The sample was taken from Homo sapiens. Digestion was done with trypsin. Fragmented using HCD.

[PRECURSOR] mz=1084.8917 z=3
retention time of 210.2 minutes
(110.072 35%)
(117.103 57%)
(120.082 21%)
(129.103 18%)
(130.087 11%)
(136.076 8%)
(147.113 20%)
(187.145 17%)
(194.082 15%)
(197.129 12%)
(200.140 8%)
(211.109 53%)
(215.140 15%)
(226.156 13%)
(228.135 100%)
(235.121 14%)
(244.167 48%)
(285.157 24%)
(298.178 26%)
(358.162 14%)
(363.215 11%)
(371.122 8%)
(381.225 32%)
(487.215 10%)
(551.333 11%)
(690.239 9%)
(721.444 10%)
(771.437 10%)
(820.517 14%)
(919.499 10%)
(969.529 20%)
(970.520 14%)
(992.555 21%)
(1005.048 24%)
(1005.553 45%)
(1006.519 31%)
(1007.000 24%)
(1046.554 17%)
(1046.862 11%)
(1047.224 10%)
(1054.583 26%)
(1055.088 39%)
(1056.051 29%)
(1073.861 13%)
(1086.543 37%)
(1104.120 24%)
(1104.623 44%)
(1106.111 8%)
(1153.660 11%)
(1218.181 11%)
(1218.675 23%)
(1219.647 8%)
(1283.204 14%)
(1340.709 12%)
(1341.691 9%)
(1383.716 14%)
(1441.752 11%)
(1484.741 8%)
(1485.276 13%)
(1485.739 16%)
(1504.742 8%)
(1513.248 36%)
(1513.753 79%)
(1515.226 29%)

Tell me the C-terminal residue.
Residue: lysine (K).

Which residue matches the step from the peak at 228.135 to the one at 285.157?
Subtraction gives 57.022, which matches the residue mass of glycine (G) (57.021).

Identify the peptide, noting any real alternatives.
1. VQGSDSDEEVVVATTRIETMLGDVAVAVHPK (99%)

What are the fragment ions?
110.072 = immonium H, 129.103 = y1-18, 130.087 = y1-17, 147.113 = y1, 200.140 = a2, 211.109 = b2-17, 226.156 = y2-18, 228.135 = b2, 235.121 = internal HP, 244.167 = y2, 285.157 = b3, 358.162 = internal EEV, 363.215 = y3-18, 381.225 = y3, 487.215 = b5, 551.333 = y5, 721.444 = y7, 820.517 = y8, 969.529 = y18^2, 992.555 = y10, 1005.048 = y19^2, 1005.553 = y19^2 iso1, 1054.583 = y20^2, 1055.088 = y20^2 iso1, 1104.120 = y21^2, 1104.623 = y21^2 iso1, 1153.660 = y22^2, 1218.181 = y23^2, 1218.675 = y12-18, 1219.647 = y12-17, 1383.716 = y26^2, 1484.741 = y28^2, 1504.742 = y29-17^2, 1513.248 = y29^2, 1513.753 = y29^2 iso1

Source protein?
Valine--tRNA ligase (VARS1, P26640), residues 522 to 552.